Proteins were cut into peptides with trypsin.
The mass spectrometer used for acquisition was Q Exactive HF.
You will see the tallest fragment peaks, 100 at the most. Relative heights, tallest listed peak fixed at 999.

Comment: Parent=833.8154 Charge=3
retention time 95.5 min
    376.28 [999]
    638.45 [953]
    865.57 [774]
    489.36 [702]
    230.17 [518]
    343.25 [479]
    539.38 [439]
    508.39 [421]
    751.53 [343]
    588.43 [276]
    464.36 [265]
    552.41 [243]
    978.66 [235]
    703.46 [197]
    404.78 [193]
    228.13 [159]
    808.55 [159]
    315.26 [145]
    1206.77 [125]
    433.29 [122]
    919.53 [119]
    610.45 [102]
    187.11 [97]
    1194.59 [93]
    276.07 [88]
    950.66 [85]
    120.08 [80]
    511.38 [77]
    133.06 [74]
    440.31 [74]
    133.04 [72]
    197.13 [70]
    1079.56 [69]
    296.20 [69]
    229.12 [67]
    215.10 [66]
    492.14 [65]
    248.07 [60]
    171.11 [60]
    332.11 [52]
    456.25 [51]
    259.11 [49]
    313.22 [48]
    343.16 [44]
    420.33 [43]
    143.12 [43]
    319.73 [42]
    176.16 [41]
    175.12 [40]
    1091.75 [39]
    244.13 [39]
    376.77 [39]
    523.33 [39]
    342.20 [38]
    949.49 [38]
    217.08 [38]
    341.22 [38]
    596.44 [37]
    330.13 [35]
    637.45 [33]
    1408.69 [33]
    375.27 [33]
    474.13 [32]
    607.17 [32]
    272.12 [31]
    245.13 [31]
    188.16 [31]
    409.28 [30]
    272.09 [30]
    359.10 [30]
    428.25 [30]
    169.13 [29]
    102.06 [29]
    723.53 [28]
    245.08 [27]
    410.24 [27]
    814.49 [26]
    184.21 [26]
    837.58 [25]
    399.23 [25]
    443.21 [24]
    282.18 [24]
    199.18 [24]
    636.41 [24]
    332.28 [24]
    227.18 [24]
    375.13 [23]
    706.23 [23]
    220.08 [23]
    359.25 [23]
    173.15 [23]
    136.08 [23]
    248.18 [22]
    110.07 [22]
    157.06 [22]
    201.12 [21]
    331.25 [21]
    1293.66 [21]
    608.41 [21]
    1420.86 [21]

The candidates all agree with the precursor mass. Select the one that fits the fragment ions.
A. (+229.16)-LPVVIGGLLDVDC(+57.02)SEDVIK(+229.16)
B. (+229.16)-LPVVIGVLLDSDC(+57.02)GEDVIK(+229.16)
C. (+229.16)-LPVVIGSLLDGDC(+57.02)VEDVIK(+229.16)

Best fit: A
Matched b and y ions by option: 20 for A, 10 for B and 10 for C.

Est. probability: 99%
Identified fragments:
- y1, 376.28
- y2, 489.36
- y3, 588.43
- y4, 703.46
- y6, 919.53
- y7, 1079.56
- y8, 1194.59
- y9, 1293.66
- y10, 1408.69
- b1, 343.25
- b2, 440.31
- b3, 539.38
- b4, 638.45
- b5, 751.53
- b6, 808.55
- b7, 865.57
- b8, 978.66
- b9, 1091.75
- b10, 1206.77
- b12, 1420.86
- y1-NH3, 359.25
- y5-H2O, 814.49
- a1, 315.26
- a3, 511.38
- a4, 610.45
- a5, 723.53
- a7, 837.58
- a8, 950.66
- int. IG-CO, 143.12
- int. PV-CO, 169.13
- int. IG, 171.11
- int. DV-CO, 187.11
- int. PV, 197.13
- int. LL-CO, 199.18
- int. LD-CO, 201.12
- int. DV, 215.10
- int. SE, 217.08
- int. C(+57.02)S-CO, 220.08
- int. LL, 227.18
- int. IGG, 228.13
- int. LD, 229.12
- int. ED, 245.08
- int. C(+57.02)S, 248.07
- int. DC(+57.02), 276.07
- int. PVV, 296.20
- int. DVD, 330.13
- int. SED, 332.11
- int. IGGL, 341.22
- int. LLD, 342.20
- int. VDC(+57.02), 375.13
- int. GLLD, 399.23
- int. PVVI, 409.28
- int. LDVD, 443.21
- int. DC(+57.02)SE, 492.14
- int. PVVIGG, 523.33
- imm. E, 102.06
- imm. C(cam), 133.04
- intact tag, 230.17